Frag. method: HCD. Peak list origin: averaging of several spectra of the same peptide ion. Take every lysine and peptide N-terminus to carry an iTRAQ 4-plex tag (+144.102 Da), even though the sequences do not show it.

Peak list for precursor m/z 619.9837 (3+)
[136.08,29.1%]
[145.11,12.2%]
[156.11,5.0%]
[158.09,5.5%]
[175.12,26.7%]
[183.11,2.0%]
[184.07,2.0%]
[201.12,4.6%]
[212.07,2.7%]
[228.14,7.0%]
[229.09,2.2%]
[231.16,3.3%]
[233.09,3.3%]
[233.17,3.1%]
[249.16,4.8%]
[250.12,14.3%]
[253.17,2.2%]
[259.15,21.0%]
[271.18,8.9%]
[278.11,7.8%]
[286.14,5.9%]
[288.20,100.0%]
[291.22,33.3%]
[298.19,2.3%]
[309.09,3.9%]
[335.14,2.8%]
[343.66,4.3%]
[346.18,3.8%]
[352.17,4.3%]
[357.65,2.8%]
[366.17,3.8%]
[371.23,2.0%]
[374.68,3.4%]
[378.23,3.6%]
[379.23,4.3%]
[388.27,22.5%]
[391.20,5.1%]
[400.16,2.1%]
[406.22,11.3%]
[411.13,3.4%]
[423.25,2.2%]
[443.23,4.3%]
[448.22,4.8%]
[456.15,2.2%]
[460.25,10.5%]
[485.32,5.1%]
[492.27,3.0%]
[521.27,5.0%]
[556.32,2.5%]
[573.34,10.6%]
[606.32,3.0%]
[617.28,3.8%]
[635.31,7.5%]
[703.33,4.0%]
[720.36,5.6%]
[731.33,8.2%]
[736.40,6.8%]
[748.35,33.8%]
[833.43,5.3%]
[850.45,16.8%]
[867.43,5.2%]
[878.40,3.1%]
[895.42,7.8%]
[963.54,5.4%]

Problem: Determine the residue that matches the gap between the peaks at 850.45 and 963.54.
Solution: The gap amounts to 113.09; the matching residue is leucine or isoleucine (L/I) at residue mass 113.08.

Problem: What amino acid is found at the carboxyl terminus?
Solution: R (arginine).

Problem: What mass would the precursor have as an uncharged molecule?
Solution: The expression (m/z − 1.00728) × 3 evaluates to 1856.929 Da.

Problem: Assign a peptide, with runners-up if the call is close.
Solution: NFNNNFINYIGDIR
Match probability: 99%
Other possibilities: none found

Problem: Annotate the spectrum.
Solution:
imm(Y)	136.08
whole tag	145.11
y1-NH3+	158.09
y1+	175.12
internal IN	228.14
internal NN	229.09
a1+	231.16
internal NY-CO	250.12
b1+	259.15
y2-NH3+	271.18
internal NY	278.11
internal IGD	286.14
y2+	288.20
a2+	378.23
internal INY	391.20
b2+	406.22
y4-NH3+	443.23
internal NYIG	448.22
y4+	460.25
a3+	492.27
y5-NH3+	556.32
y5+	573.34
b4-NH3+	617.28
a5+	720.36
b5-NH3+	731.33
y6+	736.40
b5+	748.35
y7-NH3+	833.43
y7+	850.45
a6+	867.43
b6-NH3+	878.40
b6+	895.42
y8+	963.54

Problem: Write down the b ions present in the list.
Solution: b1, b2, b5 and b6.

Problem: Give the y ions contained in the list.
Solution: y1, y2, y4, y5, y6, y7 and y8.